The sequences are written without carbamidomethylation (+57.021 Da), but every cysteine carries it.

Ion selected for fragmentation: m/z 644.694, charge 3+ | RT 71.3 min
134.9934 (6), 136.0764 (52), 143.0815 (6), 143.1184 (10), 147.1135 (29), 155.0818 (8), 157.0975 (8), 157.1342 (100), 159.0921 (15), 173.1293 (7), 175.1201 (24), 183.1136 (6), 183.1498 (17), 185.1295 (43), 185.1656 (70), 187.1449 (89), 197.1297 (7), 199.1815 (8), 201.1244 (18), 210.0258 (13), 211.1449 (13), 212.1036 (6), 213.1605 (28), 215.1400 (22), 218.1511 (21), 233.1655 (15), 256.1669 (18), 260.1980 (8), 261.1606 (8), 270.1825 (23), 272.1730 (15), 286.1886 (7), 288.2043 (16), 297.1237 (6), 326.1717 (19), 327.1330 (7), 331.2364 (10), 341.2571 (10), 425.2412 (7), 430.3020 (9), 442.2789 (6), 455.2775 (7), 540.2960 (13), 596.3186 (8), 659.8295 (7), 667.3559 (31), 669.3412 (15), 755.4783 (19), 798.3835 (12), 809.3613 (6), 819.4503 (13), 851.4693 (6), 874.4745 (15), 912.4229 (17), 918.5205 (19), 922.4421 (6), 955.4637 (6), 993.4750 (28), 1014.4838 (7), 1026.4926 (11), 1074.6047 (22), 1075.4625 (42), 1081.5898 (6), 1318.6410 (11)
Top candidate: AIAINRPDPNDPIDVLAK
Conf.: 90%
Also possible: none
PTMs: none; Chemical formula: C85H142N24O27; Calculated mass: 1931.0476 Da; Bond coverage: 7 of 17; Species: Kuenenia stuttgartiensis; Observed mass: 1931.060 Da
Fragment annotation: 157.1342 a2; 185.1295 b2; 147.1135 y1; 218.1511 y2; 326.1717 int DPI; 256.1669 b3; 201.1244 y2-NH3; 874.4745 y16^2; 331.2364 y3; 430.3020 y4; 425.2412 int PIDV; 455.2775 int AINR; 327.1330 int DPN; 851.4693 b8; 1081.5898 y10
Looks chimeric with: LVGVVTETDLLK/2 at m/z 643.88, with 213.1605 b2; 260.1980 y2; 270.1825 b3; 819.4503 y7; 918.5205 y8; 1074.6047 y10

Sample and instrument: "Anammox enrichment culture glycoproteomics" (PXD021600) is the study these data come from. The study covers Candidatus Kuenenia stuttgartensis and Candidatus Brocadia sapporoensis. The sample: material: enrichment culture biomass. Proteins were proteolysed with trypsin. Instrument: Q Exactive; fragmentation: HCD.